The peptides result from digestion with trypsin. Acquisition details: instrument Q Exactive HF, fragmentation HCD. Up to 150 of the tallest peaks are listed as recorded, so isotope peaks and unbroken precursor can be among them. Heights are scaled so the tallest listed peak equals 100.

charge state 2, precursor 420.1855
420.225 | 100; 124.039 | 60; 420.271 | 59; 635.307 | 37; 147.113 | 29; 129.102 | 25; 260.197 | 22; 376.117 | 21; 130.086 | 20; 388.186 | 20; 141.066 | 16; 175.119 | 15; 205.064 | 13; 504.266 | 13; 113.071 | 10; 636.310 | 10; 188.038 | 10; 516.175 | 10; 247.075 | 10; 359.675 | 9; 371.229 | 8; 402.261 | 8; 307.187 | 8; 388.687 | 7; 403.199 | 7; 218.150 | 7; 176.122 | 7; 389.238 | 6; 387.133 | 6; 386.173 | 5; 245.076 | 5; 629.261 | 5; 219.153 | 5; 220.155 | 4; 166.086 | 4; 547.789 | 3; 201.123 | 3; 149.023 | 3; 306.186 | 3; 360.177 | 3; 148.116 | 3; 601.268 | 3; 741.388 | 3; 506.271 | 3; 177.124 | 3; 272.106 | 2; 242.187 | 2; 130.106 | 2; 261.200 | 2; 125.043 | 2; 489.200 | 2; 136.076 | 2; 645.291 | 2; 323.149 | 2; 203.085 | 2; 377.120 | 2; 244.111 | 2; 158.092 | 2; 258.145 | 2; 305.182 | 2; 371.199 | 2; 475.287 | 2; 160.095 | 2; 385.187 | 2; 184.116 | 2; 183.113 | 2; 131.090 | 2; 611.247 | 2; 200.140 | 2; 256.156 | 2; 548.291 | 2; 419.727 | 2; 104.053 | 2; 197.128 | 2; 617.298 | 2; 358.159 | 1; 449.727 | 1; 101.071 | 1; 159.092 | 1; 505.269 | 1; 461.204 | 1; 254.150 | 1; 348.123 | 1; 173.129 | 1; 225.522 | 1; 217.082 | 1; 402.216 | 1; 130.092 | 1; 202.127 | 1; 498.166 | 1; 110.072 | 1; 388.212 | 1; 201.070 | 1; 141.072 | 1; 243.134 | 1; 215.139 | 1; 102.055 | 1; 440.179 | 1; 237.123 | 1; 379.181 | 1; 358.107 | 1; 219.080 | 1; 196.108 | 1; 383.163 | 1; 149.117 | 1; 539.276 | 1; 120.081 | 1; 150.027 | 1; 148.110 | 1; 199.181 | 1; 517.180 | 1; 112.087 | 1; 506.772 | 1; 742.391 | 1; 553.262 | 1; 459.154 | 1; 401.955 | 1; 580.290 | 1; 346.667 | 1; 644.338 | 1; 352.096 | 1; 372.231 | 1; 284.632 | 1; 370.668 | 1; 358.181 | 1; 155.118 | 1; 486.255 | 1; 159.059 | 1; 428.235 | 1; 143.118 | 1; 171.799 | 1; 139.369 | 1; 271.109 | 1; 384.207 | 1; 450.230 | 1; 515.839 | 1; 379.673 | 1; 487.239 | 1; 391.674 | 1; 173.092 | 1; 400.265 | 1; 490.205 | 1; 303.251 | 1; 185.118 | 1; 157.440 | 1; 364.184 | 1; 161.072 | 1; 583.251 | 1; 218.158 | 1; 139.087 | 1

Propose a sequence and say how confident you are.
GM(+15.99)MDELK, 99%

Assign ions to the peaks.
| m/z | ion |
|---|---|
| 102.055 | immonium E |
| 104.053 | immonium M |
| 129.102 | y1-H2O |
| 130.086 | y1-NH3 |
| 130.106 | y1-H2O 13C |
| 131.090 | y1-NH3 13C |
| 141.066 | b2-CH4SO |
| 147.113 | y1 |
| 148.116 | y1 13C |
| 205.064 | b2 |
| 242.187 | y2-H2O |
| 260.197 | y2 |
| 261.200 | y2 13C |
| 272.106 | b3-CH4SO |
| 358.107 | int(MDE-H2O) |
| 358.159 | int(DEL) |
| 359.675 | y6-CH4SO²⁺ |
| 360.177 | y6-CH4SO²⁺ 13C |
| 371.229 | y3-H2O |
| 372.231 | y3-H2O 13C |
| 376.117 | int(MDE) |
| 377.120 | int(MDE) 13C |
| 383.163 | y6-NH3²⁺ |
| 387.133 | b4-CH4SO |
| 388.186 | precursor-CH4SO²⁺ |
| 388.687 | precursor-CH4SO²⁺ 13C |
| 389.238 | y3 |
| 391.674 | y6²⁺ |
| 486.255 | y4-H2O |
| 487.239 | y4-NH3 |
| 489.200 | int(MDEL) |
| 490.205 | int(MDEL) 13C |
| 504.266 | y4 |
| 505.269 | y4 13C |
| 516.175 | b5-CH4SO |
| 517.180 | b5-CH4SO 13C |
| 617.298 | y5-H2O |
| 629.261 | b6-CH4SO |
| 635.307 | y5 |
| 636.310 | y5 13C |

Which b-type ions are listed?
b2.